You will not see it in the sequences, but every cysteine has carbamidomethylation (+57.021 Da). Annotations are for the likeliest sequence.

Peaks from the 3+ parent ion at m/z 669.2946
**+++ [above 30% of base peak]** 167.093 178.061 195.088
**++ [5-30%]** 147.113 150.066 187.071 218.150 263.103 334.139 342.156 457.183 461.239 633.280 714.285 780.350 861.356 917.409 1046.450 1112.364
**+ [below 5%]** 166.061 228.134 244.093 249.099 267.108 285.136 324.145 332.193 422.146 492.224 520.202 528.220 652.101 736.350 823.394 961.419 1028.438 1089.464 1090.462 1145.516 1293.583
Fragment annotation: y1 at 147.113, a2 at 167.093, int(DA) at 187.071, b2 at 195.088, y2 at 218.150, int(EN) at 244.093, int(EH-H2O) at 249.099, int(FD) at 263.103, int(EH) at 267.108, int(HF) at 285.136, b3-H2O at 324.145, y3 at 332.193, int(FDA) at 334.139, b3 at 342.156, b4 at 457.183, y4 at 461.239, b5 at 528.220, y6 at 633.280, b7 at 714.285, y7 at 780.350, b8 at 861.356, y8 at 917.409, y9-H2O at 1028.438, y9 at 1046.450, b10 at 1089.464, b10 M+1 at 1090.462, y10 at 1145.516
Leading candidate: GHFDAGEFVEHFGDENAK, near certain, 99%
Modifications: none | Molecular formula: C89H120N24O30 | Theoretical neutral mass: 2004.8602 Da | Precursor error: +0.9 ppm | Share of listed intensity explained: 80% | Bonds covered: 14 of 17 | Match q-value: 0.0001 | Order not shown by the fragments: G1-H2, G6-E7, G13-D14

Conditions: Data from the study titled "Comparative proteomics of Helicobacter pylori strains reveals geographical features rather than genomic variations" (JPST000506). The sample: organism: Helicobacter pylori. The protease used was trypsin.